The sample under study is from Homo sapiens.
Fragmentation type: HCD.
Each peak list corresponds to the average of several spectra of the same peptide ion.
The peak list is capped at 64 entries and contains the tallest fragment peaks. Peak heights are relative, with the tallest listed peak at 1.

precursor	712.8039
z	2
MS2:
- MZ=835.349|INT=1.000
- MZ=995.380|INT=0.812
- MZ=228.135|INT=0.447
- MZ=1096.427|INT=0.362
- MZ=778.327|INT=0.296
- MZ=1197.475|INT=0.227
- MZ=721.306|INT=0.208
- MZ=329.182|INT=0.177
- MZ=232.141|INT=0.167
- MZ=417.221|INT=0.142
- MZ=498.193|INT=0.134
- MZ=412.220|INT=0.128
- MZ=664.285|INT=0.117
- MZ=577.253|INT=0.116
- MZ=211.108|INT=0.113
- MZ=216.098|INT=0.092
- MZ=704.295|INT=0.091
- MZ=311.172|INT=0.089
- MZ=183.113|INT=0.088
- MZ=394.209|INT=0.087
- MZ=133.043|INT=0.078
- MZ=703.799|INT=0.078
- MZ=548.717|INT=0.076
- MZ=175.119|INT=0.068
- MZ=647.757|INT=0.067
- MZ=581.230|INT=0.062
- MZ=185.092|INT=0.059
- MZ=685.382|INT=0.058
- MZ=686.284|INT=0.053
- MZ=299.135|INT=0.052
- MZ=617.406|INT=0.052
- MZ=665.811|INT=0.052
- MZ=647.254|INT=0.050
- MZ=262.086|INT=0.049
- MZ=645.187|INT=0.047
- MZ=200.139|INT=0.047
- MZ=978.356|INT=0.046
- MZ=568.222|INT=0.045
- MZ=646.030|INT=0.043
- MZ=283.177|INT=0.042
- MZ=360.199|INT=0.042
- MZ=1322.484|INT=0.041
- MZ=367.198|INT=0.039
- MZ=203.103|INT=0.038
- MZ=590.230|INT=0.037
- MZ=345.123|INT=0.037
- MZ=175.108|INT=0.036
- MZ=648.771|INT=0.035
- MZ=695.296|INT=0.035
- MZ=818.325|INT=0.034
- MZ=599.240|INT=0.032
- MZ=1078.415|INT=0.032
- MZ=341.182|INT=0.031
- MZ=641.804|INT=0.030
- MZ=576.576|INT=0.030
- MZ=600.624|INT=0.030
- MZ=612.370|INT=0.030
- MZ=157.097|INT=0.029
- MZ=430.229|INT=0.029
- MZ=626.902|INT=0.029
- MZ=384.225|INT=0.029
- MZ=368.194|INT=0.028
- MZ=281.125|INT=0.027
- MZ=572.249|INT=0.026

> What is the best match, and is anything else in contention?
LNTTC[+57.0215]GGGSC[+57.0215]GQGR, 99%

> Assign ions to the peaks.
m/z 133.04: imm C(cam)
m/z 175.11: internal TT-CO
m/z 175.12: y1
m/z 185.09: internal TT-H2O
m/z 200.14: a2
m/z 203.10: internal TT
m/z 211.11: b2-NH3
m/z 216.10: internal NT
m/z 228.14: b2
m/z 232.14: y2
m/z 262.09: internal TC[+57.0215]
m/z 311.17: b3-H2O
m/z 329.18: b3
m/z 360.20: y3
m/z 412.22: b4-H2O
m/z 417.22: y4
m/z 430.23: b4
m/z 498.19: y10^2+
m/z 548.72: y11^2+
m/z 572.25: b5-H2O
m/z 577.25: y5
m/z 590.23: y12-H2O^2+
m/z 599.24: y12^2+
m/z 647.25: y6-NH3
m/z 664.29: y6
m/z 703.80: parent-H2O^2+
m/z 704.30: parent-H2O^2+ M+1
m/z 721.31: y7
m/z 778.33: y8
m/z 818.33: y9-NH3
m/z 835.35: y9
m/z 978.36: y10-NH3
m/z 995.38: y10
m/z 1078.42: y11-H2O
m/z 1096.43: y11
m/z 1197.48: y12

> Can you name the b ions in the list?
b2, b3 and b4.

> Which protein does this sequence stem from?
Keratin, type II cuticular Hb3 (KRT83, P78385), residues 479 to 492.

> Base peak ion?
The ion at m/z 835.349 is y9, corresponding to the last 9 residues (GGGSCGQGR), charge 1+.